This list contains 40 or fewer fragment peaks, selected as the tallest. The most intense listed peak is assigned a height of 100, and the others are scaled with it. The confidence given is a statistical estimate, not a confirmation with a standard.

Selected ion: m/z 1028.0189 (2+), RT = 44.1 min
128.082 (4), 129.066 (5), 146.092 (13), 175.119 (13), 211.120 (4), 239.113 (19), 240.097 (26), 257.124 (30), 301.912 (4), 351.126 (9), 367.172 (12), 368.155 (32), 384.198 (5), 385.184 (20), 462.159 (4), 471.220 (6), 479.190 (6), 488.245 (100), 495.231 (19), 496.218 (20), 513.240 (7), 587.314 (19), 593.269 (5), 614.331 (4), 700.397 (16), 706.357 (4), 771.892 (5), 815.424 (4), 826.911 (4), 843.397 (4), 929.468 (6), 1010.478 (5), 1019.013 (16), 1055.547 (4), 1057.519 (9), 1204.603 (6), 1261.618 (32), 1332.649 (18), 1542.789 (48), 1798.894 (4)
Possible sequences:
* QQQQPLAGFQNDIVPSER (99%)
Mods: none
Error: +2.5 ppm
Explained intensity: 88%
Cleavages seen: 13 of 17
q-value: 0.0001
Order not shown by the fragments: P5-L6, P15-E17
Fragment ions: y(4) 488.25; y(14) 1542.79; b(3)-NH3 368.16; y(11) 1261.62; b(2) 257.12; b(2)-NH3 240.10; b(4)-NH3 496.22; b(3) 385.18; b(4)-H2O 495.23; b(2)-H2O 239.11; y(5) 587.31; y(12) 1332.65; parent-H2O²⁺ 1019.01; y(6) 700.40; y(1) 175.12; b(3)-H2O 367.17; y(9) 1057.52; b(4) 513.24; y(10) 1204.60; y(4)-NH3 471.22; y(8) 929.47; internal-AG 129.07; b(5)-NH3 593.27; y(14)²⁺ 771.89; y(7) 815.42; internal-PLAGFQ 614.33; y(16) 1798.89; b(6)-NH3 706.36

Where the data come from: Enzyme used for proteolysis: trypsin. The fragmentation method was HCD, and the measurements were made on Q Exactive.